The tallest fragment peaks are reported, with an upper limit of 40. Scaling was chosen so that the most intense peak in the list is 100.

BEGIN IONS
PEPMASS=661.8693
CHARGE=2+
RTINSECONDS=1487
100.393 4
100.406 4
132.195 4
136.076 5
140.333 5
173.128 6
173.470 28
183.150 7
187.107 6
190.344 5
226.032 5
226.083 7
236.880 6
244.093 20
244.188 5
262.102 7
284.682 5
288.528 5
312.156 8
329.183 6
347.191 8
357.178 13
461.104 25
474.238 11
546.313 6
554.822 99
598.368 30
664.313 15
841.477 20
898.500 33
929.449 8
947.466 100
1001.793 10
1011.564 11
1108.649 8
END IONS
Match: DVPLGPDGKPLSK [probable]
PTMs: none
Molecular formula: C59H99N15O19
Precursor mass error: -0.1 ppm
Intensity explained: 32%
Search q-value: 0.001
Measured neutral mass: 1321.724 Da
Assigned peaks: y8 = 841.477, y9 = 898.500, y11 2+ = 554.822, b3 = 312.156, y11-NH3 2+ = 546.313, a2 = 187.107

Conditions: organism=Schizosaccharomyces japonicus. Conditions of this sample: material: vegetative cells; genotype: Pab2-TurboID fusion; treatment: bait: Pab2-TurboID proximity labeling; extract: streptavidin enrichment of biotinylated proteins. Protein cleavage by trypsin. Tandem mass spectra were obtained on Orbitrap Fusion by means of HCD fragmentation.